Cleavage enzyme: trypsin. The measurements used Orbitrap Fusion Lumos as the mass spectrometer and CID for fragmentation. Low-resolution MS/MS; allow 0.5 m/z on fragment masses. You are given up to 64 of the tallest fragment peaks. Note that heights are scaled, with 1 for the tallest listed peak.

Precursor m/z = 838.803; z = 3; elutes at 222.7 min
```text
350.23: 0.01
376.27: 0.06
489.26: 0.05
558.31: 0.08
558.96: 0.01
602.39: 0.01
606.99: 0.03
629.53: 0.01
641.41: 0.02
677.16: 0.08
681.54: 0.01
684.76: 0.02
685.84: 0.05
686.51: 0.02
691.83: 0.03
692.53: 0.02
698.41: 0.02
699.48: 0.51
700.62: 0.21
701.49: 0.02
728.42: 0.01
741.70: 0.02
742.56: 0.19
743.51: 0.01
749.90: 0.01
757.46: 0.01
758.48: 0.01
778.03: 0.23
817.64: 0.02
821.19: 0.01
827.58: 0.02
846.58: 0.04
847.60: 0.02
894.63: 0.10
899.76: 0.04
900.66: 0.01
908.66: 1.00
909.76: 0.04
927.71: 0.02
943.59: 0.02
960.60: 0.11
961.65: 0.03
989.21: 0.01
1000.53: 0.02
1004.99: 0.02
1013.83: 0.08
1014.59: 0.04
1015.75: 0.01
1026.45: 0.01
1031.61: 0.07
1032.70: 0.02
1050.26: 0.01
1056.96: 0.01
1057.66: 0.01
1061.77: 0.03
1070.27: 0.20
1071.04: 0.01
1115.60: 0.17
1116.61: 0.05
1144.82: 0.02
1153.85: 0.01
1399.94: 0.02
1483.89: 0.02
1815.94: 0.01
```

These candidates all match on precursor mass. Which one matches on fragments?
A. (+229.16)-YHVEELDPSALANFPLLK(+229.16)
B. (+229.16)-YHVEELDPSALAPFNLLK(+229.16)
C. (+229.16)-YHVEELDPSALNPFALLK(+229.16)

Chosen: A ((+229.16)-YHVEELDPSALANFPLLK(+229.16)).

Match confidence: confident
Peak labels: {"y1": 376.27, "y2": 489.26, "y4": 699.48, "y5": 846.58, "y6": 960.60, "y7": 1031.61, "y17²⁺": 1061.77, "b6": 1000.53, "b7": 1115.60, "b7²⁺": 558.31, "b8²⁺": 606.99, "b10²⁺": 685.84, "b11²⁺": 742.56, "b12²⁺": 778.03, "b14": 1815.94, "b14²⁺": 908.66, "b16²⁺": 1013.83, "b17²⁺": 1070.27, "b10-H2O²⁺": 677.16, "y5 isotope": 847.60, "y6 isotope": 961.65, "y7 isotope": 1032.70, "b7 isotope": 1116.61}